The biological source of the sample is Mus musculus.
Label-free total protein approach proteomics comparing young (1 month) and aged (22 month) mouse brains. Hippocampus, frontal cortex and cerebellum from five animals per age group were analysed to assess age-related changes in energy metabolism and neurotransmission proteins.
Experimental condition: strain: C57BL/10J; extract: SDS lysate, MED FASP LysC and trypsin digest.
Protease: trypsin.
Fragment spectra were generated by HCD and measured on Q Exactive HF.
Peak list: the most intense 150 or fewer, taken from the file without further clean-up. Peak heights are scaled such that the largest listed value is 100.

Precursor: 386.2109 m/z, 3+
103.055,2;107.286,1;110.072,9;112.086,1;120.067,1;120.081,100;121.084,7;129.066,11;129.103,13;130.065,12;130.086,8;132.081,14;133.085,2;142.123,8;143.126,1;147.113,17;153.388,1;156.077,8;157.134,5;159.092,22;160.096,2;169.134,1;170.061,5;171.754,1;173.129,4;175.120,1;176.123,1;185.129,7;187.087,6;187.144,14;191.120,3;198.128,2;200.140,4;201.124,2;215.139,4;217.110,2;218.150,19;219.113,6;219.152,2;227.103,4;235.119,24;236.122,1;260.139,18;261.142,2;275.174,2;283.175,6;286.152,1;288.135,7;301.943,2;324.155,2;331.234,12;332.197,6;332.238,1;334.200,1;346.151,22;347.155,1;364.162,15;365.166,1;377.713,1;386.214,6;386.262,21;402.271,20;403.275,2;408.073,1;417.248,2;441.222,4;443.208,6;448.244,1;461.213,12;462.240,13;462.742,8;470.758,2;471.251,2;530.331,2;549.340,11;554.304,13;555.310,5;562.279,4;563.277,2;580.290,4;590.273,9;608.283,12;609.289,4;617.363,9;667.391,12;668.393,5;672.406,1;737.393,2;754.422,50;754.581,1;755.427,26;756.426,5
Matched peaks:
110.07,imm. H
120.08,imm. F
121.08,imm. F iso1
129.10,y1-H2O
130.09,y1-NH3
147.11,y1
157.13,int(AL-CO)
185.13,int(AL)
191.12,int(FA-CO)
200.14,y2-H2O
201.12,y2-NH3
217.11,b2-H2O
218.15,y2
219.11,int(FA)
219.15,y2 iso1
227.10,int(PE)
235.12,b2
236.12,b2 iso1
275.17,y5(2+)
324.16,int(PEP)
331.23,y3
332.20,int(FAL)
332.24,y3 iso1
346.15,b3-H2O
347.16,b3-H2O iso1
364.16,b3
365.17,b3 iso1
402.27,y4
403.28,y4 iso1
443.21,b4-H2O
461.21,b4
549.34,y5
580.29,a5
590.27,b5-H2O
608.28,b5
609.29,b5 iso1
Candidate: HPEPFFALAK
Assignment confidence: near certain
Chemical formula: C57H81N13O13; Monoisotopic mass: 1155.6077 Da; Share of listed intensity explained: 51%; Bonds covered: 8 of 9; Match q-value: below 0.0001; Neutral mass: 1155.611 Da